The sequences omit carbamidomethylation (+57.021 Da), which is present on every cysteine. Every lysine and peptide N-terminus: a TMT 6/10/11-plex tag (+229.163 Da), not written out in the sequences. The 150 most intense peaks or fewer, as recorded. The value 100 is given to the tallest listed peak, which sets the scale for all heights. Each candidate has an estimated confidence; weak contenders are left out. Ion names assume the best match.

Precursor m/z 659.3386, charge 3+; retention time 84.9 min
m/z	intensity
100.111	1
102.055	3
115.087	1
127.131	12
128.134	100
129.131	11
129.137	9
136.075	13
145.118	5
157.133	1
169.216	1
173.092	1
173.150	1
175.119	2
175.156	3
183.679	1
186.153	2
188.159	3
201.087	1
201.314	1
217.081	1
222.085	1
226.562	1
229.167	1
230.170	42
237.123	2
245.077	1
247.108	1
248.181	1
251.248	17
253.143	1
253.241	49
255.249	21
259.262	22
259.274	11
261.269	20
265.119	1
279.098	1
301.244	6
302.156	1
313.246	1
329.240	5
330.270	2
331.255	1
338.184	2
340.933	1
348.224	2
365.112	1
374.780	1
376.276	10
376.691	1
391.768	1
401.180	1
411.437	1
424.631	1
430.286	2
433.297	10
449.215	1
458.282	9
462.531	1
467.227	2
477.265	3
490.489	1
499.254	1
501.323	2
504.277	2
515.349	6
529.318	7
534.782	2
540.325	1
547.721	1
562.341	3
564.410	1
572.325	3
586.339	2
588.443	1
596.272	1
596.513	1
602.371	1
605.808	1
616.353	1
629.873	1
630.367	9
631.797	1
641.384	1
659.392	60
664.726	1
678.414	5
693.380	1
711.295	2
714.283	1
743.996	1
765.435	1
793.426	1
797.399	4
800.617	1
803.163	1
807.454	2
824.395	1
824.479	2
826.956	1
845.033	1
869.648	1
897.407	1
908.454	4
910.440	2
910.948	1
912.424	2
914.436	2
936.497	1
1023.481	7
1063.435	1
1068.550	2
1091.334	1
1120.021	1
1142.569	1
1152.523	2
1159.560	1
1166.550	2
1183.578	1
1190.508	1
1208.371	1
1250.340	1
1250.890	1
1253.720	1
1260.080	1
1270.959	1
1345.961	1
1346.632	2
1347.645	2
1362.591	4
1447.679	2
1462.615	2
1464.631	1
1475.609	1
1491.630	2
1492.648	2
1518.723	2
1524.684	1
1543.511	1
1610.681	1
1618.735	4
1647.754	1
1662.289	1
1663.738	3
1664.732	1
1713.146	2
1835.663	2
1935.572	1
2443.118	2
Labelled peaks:
376.28	y1 +K
348.22	y3++ +YR
824.48	y4 +E
477.27	y5++ +E
1068.55	y6 +D
534.78	y6++
1183.58	y7 +D
1346.63	y8 +Y
1447.68	y9 +T
1518.72	y10 +A
1647.75	y11 +E
824.40	y11++
329.24	b1 +V
458.28	b2 +E
529.32	b3 +A
630.37	b4 +T
793.43	b5 +Y
908.45	b6 +D
1023.48	b7 +D
1152.52	b8 +E
515.35	y2-NH3
678.41	y3-NH3
807.45	y4-NH3
936.50	y5-NH3
1166.55	y7-NH3
301.24	a1
430.29	a2
501.32	a3
602.37	a4
765.44	a5
449.22	internal-EYR
102.06	Imm-E
136.08	Imm-Y
230.17	cleaved tag
127.13	reporter ion
128.13	reporter ion
129.13	reporter ion
129.14	reporter ion
1347.65	y8 13C
Candidate: VEATYDDEEYRK (0.99)
Monoisotopic mass: 1974.9940 Da
Matched intensity: 45%
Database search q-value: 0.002
Observed mass: 1974.994 Da
Order taken from the database: Y10-R11

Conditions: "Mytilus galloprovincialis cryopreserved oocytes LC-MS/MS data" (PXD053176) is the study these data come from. The sample was sourced from Mytilus galloprovincialis. Sample details: material: oocytes; multiplexed conditions: seawater control, DMSO 1.5 M, ethylene glycol 1.5 M, each cryoprotectant with flash freezing or monitored slow freezing; fraction: 2. Digested with trypsin. Analysis was carried out on LTQ Orbitrap Elite.